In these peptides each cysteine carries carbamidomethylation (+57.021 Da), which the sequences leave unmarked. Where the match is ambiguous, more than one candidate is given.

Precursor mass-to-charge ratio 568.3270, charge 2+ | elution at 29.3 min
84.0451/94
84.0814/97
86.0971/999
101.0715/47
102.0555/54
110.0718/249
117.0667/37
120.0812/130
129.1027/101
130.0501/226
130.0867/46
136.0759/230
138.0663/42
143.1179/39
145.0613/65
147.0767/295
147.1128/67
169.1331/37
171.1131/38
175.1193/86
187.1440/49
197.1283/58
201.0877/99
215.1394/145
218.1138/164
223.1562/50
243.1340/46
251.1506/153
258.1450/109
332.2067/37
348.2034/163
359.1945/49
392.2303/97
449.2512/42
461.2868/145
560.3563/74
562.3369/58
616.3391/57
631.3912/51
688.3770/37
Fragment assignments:
- Imm-Q-17, 84.0451
- Imm-L/I, 86.0971
- Imm-Q, 101.0715
- Imm-H, 110.0718
- a2, 117.0667
- y1-17, 130.0501
- int(GL-28), 143.1179
- b2, 145.0613
- y1, 147.0767
- int(GL), 171.1131
- int(LT-28), 187.1440
- int(LT-18), 197.1283
- y2-17, 201.0877
- int(LT), 215.1394
- y2, 218.1138
- int(LH-28), 223.1562
- int(LH), 251.1506
- b3, 258.1450
- int(PLH), 348.2034
- b4, 359.1945
- int(TPLH), 449.2512
- int(PLHL), 461.2868
- int(PLHLV), 560.3563
- int(PLHLVA), 631.3912
- b7-18, 688.3770
Suggested sequence: SGLTPLHLVAQ [99%]
Modified residues: none
Elemental formula: C51H86N14O15
Calculated mass: 1134.6397 Da
Share of listed intensity explained: 75%
Bond coverage: 5 of 10
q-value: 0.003
From protein: 88 kDa ankyrin-related protein (Q9TXG8)
Position in protein: 17-27
Taxon: Plasmodium falciparum
Cleavage: one end was not made by the enzyme
Residues the ladder does not order: S1-G2, P5-V9

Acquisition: Cleavage enzyme: trypsin. Spectra from Q Exactive HF, fragmentation method HCD.